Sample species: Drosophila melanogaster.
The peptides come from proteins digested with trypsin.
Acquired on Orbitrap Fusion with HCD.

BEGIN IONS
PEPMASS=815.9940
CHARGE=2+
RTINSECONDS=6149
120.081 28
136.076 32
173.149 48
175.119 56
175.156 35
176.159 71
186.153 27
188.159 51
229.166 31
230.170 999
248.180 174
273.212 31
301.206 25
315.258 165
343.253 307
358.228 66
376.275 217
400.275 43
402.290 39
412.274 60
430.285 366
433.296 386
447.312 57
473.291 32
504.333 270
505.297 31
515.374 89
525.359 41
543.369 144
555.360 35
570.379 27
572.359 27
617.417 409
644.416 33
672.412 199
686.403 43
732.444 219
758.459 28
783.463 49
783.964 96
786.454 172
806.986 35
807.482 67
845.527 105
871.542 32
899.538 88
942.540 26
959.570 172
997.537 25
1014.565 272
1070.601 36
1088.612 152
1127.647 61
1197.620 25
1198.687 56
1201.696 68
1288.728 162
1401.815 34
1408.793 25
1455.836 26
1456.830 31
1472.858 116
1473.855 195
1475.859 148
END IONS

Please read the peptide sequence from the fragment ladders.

Given a precursor m/z of 815.9940 and a charge of 2+, the neutral mass equals 1629.973 Da.

The y series is read from the C-terminus and starts from water plus a proton (19.018):
y1 376.275: +357.257 = K(+229.16)
y2 433.296: +57.021 = G
y3 504.333: +71.037 = A
y4 617.417: +113.084 = L/I
y5 732.444: +115.027 = D
y6 845.527: +113.083 = L/I
y7 959.570: +114.043 = N
y8 1088.612: +129.042 = E
y9 1201.696: +113.084 = L/I
y10 1288.728: +87.032 = S
End of the y ladder to MH+: 342.25 = L/I with the terminal +229.16

b ions in order from the N-terminus, measured from a proton (1.007):
b1 343.253: +342.246 = L/I with the terminal +229.16
b2 430.285: +87.032 = S
b3 543.369: +113.084 = L/I
b4 672.412: +129.043 = E
b5 786.454: +114.042 = N
b6 899.538: +113.084 = L/I
b7 1014.565: +115.027 = D
b8 1127.647: +113.082 = L/I
b9 1198.687: +71.040 = A
From the final b ion to the full peptide (MH+, water subtracted): 414.28 = a gap that may be G + K(+229.16) (this step gives no order)

matched_peptide = (+229.16)-LSIENLDLAGK(+229.16); calculated_mass = 1629.971 Da. Caveat: nothing in these steps tells L from I.

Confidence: 0.99
Interpreted peaks: 230.170 (cleaved tag) | 315.258 (a1) | 343.253 (b1) | 376.275 (y1) | 402.290 (a2) | 412.274 (b2-18) | 430.285 (b2) | 433.296 (y2) | 504.333 (y3) | 515.374 (a3) | 525.359 (b3-18) | 543.369 (b3) | 617.417 (y4) | 644.416 (a4) | 672.412 (b4) | 732.444 (y5) | 758.459 (a5) | 786.454 (b5) | 806.986 (precursor-18^2) | 807.482 (precursor-17^2) | 845.527 (y6) | 871.542 (a6) | 899.538 (b6) | 942.540 (y7-17) | 959.570 (y7) | 997.537 (b7-17) | 1014.565 (b7) | 1070.601 (y8-18) | 1088.612 (y8) | 1127.647 (b8) | 1198.687 (b9) | 1201.696 (y9) | 1288.728 (y10)